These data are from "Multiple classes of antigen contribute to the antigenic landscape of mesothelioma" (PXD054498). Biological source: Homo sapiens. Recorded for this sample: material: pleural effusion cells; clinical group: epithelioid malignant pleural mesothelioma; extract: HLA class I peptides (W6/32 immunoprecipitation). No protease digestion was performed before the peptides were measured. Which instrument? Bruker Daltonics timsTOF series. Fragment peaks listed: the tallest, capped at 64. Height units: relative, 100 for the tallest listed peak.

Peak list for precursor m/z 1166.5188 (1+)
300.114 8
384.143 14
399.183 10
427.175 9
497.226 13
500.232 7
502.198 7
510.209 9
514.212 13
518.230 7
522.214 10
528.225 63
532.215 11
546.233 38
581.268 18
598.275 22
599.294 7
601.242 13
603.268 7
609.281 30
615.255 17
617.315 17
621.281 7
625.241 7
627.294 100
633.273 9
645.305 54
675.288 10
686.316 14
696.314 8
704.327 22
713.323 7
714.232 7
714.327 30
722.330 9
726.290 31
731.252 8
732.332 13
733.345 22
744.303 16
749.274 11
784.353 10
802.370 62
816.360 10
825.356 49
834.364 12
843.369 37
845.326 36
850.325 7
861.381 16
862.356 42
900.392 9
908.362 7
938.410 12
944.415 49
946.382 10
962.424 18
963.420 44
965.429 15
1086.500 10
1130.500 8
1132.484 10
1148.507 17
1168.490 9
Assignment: DISETVSETW
Match confidence: 0.99
Mods: none
Theoretical neutral mass: 1165.5139 Da
Precursor error: -2.0 ppm
Backbone bonds with an ion: 7 of 9
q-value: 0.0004
Protein match: GTPase-activating protein and VPS9 domain-containing protein 1 (GAPVD1, Q14C86)
Position in protein: 646-655
Organism: Homo sapiens
Observed mass: 1165.512 Da
Residues whose order the peaks leave open: D1-I2, S3-E4
Peaks accounted for:
522.21 y4
528.23 b5-18
546.23 b5
603.27 y5-18
617.32 a6
621.28 y5
627.29 b6-18
645.31 b6
704.33 y6-18
714.33 b7-18
722.33 y6
732.33 b7
843.37 b8-18
861.38 b8
938.41 y8
944.42 b9-18
962.42 b9
1148.51 p-18
Probable second peptide in the scan: DSYPDGNITW [z=1] - b7 749.27, y7 802.37, b8 862.36, y8 965.43